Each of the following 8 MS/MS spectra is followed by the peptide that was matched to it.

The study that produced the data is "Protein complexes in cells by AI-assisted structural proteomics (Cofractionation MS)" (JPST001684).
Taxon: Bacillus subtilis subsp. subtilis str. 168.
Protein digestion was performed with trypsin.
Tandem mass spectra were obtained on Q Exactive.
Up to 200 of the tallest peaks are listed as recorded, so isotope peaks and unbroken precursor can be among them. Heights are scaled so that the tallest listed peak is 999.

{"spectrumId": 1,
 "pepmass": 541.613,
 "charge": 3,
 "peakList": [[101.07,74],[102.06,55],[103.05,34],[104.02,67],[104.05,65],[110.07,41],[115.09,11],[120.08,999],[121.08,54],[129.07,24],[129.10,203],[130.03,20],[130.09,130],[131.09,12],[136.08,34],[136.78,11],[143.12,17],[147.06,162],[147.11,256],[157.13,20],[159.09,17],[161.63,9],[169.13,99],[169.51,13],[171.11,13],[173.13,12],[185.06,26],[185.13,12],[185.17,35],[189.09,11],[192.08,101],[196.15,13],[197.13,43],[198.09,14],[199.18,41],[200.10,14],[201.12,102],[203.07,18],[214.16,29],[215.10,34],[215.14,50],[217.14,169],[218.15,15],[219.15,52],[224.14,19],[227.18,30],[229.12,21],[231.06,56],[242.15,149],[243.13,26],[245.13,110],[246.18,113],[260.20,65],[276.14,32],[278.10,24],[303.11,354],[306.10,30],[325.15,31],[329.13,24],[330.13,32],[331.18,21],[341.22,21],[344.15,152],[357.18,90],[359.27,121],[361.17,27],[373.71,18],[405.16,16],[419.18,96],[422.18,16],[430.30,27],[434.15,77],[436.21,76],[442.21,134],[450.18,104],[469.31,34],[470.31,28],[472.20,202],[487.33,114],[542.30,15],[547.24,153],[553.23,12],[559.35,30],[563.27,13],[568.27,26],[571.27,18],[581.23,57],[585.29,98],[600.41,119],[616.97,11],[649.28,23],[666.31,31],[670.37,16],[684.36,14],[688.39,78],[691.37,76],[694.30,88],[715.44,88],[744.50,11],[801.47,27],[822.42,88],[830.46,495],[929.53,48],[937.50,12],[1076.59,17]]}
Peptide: IMC[+71.0371]QFVDDIQIVK
Reliability: 0.90
What each peak is: 147.11 y1; 246.18 y2; 359.27 y3; 487.33 y4; 600.41 y5; 715.44 y6; 830.46 y7; 929.53 y8; 245.13 b2; 419.18 b3; 547.24 b4; 694.30 b5; 129.10 y1-H2O; 130.09 y1-NH3; 469.31 y4-H2O; 217.14 a2; 666.31 a5; 201.12 int(DI-CO); 203.07 int(DD-CO); 214.16 int(IQ-CO); 215.10 int(VD); 229.12 int(DI); 231.06 int(DD); 242.15 int(IQ); 276.14 int(QF); 278.10 int(MC[+71.0371]-CO); 303.11 int(C[+71.0371]Q); 306.10 int(MC[+71.0371]); 330.13 int(VDD); 341.22 int(QIV); 344.15 int(DDI); 357.18 int(DIQ); 434.15 int(MC[+71.0371]Q); 450.18 int(C[+71.0371]QF); 472.20 int(DDIQ); 581.23 int(MC[+71.0371]QF); 101.07 imm(Q); 104.05 imm(M); 120.08 imm(F); 121.08 imm(F) iso1; 131.09 y1-NH3 iso1

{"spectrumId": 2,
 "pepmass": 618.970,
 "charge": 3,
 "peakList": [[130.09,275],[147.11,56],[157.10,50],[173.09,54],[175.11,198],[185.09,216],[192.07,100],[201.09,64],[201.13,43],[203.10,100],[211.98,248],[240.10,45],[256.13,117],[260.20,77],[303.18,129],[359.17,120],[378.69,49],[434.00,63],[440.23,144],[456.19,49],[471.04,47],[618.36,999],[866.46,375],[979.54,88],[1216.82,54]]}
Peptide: TTAEEQSEIGGVNVHQR
Reliability: 0.90
What each peak is: 303.18 y2; 440.23 y3; 866.46 y8; 979.54 y9; 203.10 b2; 185.09 b2-H2O; 256.13 b3-H2O; 175.11 a2; 157.10 int(GV); 173.09 int(TA); 201.09 int(AE)

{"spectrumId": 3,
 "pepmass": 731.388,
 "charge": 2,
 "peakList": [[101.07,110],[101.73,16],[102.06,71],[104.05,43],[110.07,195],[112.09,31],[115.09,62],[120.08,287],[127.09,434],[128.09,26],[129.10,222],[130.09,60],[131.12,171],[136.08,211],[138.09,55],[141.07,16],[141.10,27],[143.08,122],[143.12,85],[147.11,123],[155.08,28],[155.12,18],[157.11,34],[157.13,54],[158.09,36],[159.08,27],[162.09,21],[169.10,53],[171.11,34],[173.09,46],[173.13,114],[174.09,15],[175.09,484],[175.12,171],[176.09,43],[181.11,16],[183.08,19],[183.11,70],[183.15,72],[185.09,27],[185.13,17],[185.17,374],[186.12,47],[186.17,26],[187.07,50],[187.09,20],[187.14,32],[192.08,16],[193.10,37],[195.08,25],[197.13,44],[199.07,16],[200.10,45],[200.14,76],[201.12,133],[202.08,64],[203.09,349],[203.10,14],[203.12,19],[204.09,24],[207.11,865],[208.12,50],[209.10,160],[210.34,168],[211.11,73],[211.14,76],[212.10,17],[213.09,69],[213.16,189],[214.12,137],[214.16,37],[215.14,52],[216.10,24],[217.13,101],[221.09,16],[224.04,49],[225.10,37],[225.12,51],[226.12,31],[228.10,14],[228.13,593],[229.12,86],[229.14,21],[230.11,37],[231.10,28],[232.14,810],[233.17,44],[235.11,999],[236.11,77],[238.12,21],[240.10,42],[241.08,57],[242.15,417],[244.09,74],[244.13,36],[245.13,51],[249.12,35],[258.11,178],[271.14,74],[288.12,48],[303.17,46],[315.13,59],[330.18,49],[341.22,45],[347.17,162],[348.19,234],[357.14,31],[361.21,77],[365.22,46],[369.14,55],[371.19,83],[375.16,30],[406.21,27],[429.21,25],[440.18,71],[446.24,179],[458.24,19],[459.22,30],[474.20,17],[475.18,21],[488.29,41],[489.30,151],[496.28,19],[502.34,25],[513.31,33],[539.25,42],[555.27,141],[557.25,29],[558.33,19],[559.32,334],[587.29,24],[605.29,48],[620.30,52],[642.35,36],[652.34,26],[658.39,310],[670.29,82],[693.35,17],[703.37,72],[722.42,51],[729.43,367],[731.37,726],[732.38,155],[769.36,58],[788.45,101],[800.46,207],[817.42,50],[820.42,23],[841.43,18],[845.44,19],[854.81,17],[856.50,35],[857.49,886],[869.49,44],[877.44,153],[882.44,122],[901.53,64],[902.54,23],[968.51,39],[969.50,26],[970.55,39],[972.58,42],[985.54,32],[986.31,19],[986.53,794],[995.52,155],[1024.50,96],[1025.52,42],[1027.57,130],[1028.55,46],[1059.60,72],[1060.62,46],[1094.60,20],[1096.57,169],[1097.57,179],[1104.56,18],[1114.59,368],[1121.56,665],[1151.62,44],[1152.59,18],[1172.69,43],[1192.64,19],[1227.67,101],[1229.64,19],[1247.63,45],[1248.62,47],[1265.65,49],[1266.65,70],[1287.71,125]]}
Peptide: LNLPFGSLQETSR
Reliability: 0.90
What each peak is: 175.12 y1; 620.30 y5; 820.42 y7; 877.44 y8; 1024.50 y9; 1121.56 y10; 228.13 b2; 341.22 b3; 970.55 b9; 157.11 y1-H2O; 158.09 y1-NH3; 211.11 b2-NH3; 200.14 a2; 101.07 imm(Q); 102.06 imm(E); 112.09 imm(R-NH3); 120.08 imm(F); 229.14 b2 iso1

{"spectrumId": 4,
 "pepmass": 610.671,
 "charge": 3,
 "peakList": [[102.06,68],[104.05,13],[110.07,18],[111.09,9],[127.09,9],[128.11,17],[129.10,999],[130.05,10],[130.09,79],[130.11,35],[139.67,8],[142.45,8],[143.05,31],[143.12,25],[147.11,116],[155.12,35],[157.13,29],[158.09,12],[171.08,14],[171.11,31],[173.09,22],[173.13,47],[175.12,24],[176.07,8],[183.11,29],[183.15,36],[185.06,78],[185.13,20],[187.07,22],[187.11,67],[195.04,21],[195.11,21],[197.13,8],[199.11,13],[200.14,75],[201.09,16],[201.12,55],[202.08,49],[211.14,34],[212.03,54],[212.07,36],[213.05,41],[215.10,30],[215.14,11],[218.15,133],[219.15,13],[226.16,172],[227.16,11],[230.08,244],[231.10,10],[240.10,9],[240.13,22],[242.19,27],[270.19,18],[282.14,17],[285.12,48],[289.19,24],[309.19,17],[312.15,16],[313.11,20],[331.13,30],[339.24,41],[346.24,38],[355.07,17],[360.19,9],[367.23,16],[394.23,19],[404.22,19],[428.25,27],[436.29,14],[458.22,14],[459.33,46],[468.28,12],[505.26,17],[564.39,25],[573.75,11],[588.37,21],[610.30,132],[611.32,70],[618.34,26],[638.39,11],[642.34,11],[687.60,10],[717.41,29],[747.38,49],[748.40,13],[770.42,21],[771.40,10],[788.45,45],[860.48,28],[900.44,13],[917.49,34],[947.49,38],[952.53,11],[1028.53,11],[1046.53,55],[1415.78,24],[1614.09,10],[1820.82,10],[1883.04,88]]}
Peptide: RLKEQDLSIELTDAAK
Reliability: 0.99
What each peak is: 147.11 y1; 218.15 y2; 289.19 y3; 404.22 y4; 505.26 y5; 618.34 y6; 747.38 y7; 860.48 y8; 947.49 y9; 270.19 b2; 770.42 b6; 771.40 b13^2; 129.10 y1-H2O; 130.09 y1-NH3; 200.14 y2-H2O; 201.12 y2-NH3; 127.09 b2-NH3^2; 952.53 b8-H2O; 102.06 imm(E); 130.11 y1-H2O iso1; 219.15 y2 iso1

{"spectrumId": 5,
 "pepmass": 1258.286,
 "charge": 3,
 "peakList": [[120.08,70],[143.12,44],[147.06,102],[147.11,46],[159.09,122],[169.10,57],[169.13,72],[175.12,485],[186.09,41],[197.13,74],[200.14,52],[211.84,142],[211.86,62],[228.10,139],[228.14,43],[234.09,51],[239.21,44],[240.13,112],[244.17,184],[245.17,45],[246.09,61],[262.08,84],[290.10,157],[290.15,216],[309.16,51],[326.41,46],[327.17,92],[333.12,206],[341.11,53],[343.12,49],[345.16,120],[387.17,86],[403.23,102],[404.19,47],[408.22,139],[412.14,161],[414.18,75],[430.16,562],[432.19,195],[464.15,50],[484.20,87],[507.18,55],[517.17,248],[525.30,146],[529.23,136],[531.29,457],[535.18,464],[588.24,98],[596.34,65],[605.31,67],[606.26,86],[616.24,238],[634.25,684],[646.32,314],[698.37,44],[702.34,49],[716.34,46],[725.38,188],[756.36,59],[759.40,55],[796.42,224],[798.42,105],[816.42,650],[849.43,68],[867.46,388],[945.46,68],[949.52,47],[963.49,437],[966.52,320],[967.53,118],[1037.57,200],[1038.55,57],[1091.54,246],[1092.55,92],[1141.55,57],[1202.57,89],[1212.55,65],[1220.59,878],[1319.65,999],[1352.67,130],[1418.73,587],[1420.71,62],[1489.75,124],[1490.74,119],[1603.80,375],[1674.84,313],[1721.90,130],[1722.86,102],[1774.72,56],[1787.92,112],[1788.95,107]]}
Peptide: SDSC[+71.0371]AVPAASVVAEAAVAWEIANAVVEQFGLDQIDR
Reliability: 0.90
What each peak is: 175.12 y1; 290.15 y2; 403.23 y3; 531.29 y4; 646.32 y5; 759.40 y6; 816.42 y7; 963.49 y8; 1091.54 y9; 1220.59 y10; 1319.65 y11; 1418.73 y12; 1489.75 y13; 1603.80 y14; 1674.84 y15; 1787.92 y16; 290.10 b3; 464.15 b4; 535.18 b5; 634.25 b6; 798.42 y7-H2O; 1202.57 y10-H2O; 517.17 b5-H2O; 616.24 b6-H2O; 507.18 a5; 606.26 a6; 169.10 int(PA); 169.13 int(VP-CO); 186.09 int(AN); 197.13 int(VP); 240.13 int(PAA); 246.09 int(C[+71.0371]A); 327.17 int(PAAS); 333.12 int(SC[+71.0371]A); 345.16 int(C[+71.0371]AV); 387.17 int(AWE); 432.19 int(SC[+71.0371]AV); 525.30 int(PAASVV); 120.08 imm(F); 159.09 imm(W); 1490.74 y13 iso1

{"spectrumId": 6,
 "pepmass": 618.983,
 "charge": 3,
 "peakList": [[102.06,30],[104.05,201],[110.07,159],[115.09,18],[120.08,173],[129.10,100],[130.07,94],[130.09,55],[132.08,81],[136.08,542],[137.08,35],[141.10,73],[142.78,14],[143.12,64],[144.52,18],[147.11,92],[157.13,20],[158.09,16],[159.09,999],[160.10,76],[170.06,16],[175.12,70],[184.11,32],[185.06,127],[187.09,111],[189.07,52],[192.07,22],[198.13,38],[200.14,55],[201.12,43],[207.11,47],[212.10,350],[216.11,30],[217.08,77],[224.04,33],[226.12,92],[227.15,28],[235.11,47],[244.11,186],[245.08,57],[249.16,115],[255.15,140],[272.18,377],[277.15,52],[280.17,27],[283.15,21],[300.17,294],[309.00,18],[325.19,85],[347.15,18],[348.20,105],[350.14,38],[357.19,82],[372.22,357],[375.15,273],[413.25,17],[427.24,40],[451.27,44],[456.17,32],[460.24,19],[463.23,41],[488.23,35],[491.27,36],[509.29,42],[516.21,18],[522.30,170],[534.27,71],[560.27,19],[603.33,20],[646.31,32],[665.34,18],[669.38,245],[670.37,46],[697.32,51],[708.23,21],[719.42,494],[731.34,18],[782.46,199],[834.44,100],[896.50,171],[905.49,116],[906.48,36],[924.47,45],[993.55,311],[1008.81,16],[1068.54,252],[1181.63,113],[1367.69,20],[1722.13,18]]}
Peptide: MGWLWLYADPLHPQK
Reliability: 0.99
What each peak is: 147.11 y1; 372.22 y3; 509.29 y4; 255.15 y4^2; 719.42 y6; 834.44 y7; 905.49 y8; 1068.54 y9; 1181.63 y10; 1367.69 y11; 189.07 b2; 375.15 b3; 488.23 b4; 129.10 y1-H2O; 130.09 y1-NH3; 347.15 a3; 460.24 a4; 198.13 int(PQ-CO); 207.11 int(YA-CO); 216.11 int(GW-CO); 226.12 int(PQ); 235.11 int(YA); 244.11 int(GW); 249.16 int(LY-CO); 272.18 int(WL-CO); 277.15 int(LY); 300.17 int(WL); 348.20 int(PLH); 350.14 int(YAD); 357.19 int(GWL); 413.25 int(LWL); 463.23 int(DPLH); 534.27 int(WLYA); 104.05 imm(M); 110.07 imm(H); 136.08 imm(Y); 159.09 imm(W); 137.08 imm(Y) iso1; 160.10 imm(W) iso1

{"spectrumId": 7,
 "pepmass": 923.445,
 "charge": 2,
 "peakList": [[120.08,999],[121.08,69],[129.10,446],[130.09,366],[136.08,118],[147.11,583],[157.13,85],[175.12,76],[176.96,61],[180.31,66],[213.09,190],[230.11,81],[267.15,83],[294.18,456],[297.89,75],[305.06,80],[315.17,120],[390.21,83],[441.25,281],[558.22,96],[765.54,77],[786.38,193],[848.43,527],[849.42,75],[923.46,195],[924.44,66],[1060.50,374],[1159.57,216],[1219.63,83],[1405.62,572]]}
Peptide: RYQLSAEPDVMDFFK
Reliability: 0.90
What each peak is: 147.11 y1; 294.18 y2; 441.25 y3; 786.38 y6; 848.43 b7; 1060.50 b9; 1159.57 b10; 1405.62 b12; 129.10 y1-H2O; 130.09 y1-NH3; 213.09 int(PD); 558.22 int(PDVMD); 120.08 imm(F); 136.08 imm(Y); 121.08 imm(F) iso1

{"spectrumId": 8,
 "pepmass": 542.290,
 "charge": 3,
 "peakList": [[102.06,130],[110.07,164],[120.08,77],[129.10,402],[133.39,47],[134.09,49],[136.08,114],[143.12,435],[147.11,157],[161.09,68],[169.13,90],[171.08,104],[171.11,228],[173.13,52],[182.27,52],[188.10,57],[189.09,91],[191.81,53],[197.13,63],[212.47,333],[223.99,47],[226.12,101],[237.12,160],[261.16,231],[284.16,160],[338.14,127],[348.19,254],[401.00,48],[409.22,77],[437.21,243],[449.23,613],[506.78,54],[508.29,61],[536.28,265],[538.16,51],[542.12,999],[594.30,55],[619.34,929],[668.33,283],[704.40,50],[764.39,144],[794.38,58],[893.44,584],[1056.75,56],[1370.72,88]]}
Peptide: VAEHVLDEIGITSNK
Reliability: 0.99
What each peak is: 147.11 y1; 261.16 y2; 348.19 y3; 449.23 y4; 619.34 y6; 171.11 b2; 437.21 b4; 536.28 b5; 764.39 b7; 893.44 b8; 129.10 y1-H2O; 143.12 a2; 409.22 a4; 508.29 a5; 161.09 int(TS-CO); 171.08 int(TS-H2O); 189.09 int(TS); 338.14 int(AEH); 102.06 imm(E); 110.07 imm(H)